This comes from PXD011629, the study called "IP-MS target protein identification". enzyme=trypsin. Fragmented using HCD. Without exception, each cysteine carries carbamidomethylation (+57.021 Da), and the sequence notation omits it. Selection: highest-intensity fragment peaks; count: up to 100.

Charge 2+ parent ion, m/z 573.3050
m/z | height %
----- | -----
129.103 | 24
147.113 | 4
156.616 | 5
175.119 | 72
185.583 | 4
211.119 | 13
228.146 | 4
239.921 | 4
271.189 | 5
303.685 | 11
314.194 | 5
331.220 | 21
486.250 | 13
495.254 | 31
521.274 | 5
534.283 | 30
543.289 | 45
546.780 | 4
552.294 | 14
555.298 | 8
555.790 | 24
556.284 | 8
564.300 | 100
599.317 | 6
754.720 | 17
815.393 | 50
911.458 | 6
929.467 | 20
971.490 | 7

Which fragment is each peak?
564.300 prec-H2O 2+, 175.119 y1, 815.393 b7, 331.220 y2, 211.119 b2-NH3, 486.250 b8 2+, 971.490 b8, 599.317 b5, 314.194 y2-NH3, 228.146 b2

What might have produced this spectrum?
ARLEETDRR [95%]

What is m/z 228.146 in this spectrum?
You are looking at b2 at m/z 228.146, which corresponds to the first 2 residues (AR), charge 1+.

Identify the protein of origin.
Glutamine--tRNA ligase (QARS1, P47897, Homo sapiens), residues 194 to 202.